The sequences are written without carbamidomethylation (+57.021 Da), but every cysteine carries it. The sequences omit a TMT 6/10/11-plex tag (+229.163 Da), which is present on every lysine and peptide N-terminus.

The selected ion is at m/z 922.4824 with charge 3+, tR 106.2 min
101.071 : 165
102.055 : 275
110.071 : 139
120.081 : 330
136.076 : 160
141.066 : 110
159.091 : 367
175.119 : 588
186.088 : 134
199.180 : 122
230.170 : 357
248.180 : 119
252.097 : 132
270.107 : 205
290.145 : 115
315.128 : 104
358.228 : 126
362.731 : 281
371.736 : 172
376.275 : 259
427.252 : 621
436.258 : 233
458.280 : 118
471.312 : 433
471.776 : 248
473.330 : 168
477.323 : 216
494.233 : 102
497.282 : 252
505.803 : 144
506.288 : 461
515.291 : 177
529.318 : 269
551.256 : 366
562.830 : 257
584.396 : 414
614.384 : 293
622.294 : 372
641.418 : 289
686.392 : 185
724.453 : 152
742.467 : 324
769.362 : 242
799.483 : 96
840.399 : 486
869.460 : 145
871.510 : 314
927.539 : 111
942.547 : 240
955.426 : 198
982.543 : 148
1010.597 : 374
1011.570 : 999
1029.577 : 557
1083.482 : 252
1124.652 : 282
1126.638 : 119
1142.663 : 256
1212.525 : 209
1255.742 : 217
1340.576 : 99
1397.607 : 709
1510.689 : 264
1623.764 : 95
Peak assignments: y1 = 175.119, y2 = 290.145, y4 = 494.233, y5 = 551.256, y6 = 622.294, y7 = 769.362, y8 = 840.399, y9 = 955.426, y10 = 1083.482, y11 = 1212.525, y12 = 1340.576, y13 = 1397.607, y14 = 1510.689, y15 = 1623.764, b2 = 358.228, b3 = 471.312, b4 = 584.396, b5 = 641.418, b6 = 742.467, b7 = 871.510, b8 = 942.547, b9 = 1029.577, b10 = 1142.663, b11 = 1255.742, b6-H2O = 724.453, b9-H2O = 1011.570, b10-H2O = 1124.652, int(GQ) = 186.088, int(GQE) = 315.128, Q immonium = 101.071, E immonium = 102.055, F immonium = 120.081, whole tag = 230.170
ID: GAILGTEASIILGQEQDAFAGGFDR (99%)
Chemical formula: C119[13C]4H194N31[15N]O40 | Monoisotopic mass: 2764.4235 Da | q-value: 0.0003 | Protein match: Pentraxin family member (CRP, C4T8B4) | Taxon: Bos taurus | Measured neutral mass: 2764.425 Da | Stretches of unproven order: G1-A2, G22-F23

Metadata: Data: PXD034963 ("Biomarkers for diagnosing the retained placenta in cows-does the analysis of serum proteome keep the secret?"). The material is from Bos taurus. Serum proteins (35 µg) reduced with DTT, alkylated with iodoacetamide, acetone-precipitated, trypsin-digested, TMT sixplex labelled with pooled internal standard; nanoLC on C18 50 cm column, 120 min gradient, Q Exactive DDA. Sample conditions: material: serum; time: 12-24 h after calving; mixed groups: retained placenta and physiologic puerperium samples plus pooled internal standard. For digestion, trypsin was used. Analysis was carried out on Q Exactive.